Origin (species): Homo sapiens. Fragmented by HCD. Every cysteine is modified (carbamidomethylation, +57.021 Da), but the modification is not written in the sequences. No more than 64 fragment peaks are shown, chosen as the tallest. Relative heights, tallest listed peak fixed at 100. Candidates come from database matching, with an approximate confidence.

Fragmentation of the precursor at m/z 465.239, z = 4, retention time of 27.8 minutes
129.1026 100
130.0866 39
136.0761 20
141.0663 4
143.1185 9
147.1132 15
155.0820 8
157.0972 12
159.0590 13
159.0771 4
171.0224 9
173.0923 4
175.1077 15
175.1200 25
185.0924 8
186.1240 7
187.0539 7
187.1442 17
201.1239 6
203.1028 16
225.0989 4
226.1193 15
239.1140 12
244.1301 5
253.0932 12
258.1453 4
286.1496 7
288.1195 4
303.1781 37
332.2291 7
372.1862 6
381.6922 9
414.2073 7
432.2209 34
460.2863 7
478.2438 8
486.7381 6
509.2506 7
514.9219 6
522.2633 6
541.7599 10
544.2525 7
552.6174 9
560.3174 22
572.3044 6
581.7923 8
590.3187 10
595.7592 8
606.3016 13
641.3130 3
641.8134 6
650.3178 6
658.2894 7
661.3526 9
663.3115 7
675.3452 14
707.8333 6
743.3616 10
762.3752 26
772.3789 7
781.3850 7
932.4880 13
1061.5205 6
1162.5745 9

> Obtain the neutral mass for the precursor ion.
Using (m/z − 1.00728) × 4, the mass is 1856.927 Da.

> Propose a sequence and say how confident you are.
1. TTLKDHTEGLSDKEQR	99%

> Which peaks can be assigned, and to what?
{"175.1200": "y1", "303.1781": "y2", "432.2209": "y3", "560.3174": "y4", "675.3452": "y5", "762.3752": "y6", "381.6922": "y6 2+", "932.4880": "y8", "1061.5205": "y9", "1162.5745": "y10", "581.7923": "y10 2+", "650.3178": "y11 2+", "707.8333": "y12 2+", "514.9219": "y13 3+", "552.6174": "y14 3+", "203.1028": "b2", "286.1496": "y2-NH3", "414.2073": "y3-H2O", "522.2633": "y9-H2O 2+", "641.8134": "y11-NH3 2+", "185.0924": "b2-H2O", "175.1077": "a2", "258.1453": "GLS internal", "288.1195": "TEG internal"}

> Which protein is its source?
Methylmalonic aciduria type A protein, mitochondrial (MMAA, Q8IVH4), residues 69 to 84.

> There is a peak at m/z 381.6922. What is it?
The ion y6 2+ accounts for m/z 381.6922: the last 6 residues (SDKEQR), charge 2+.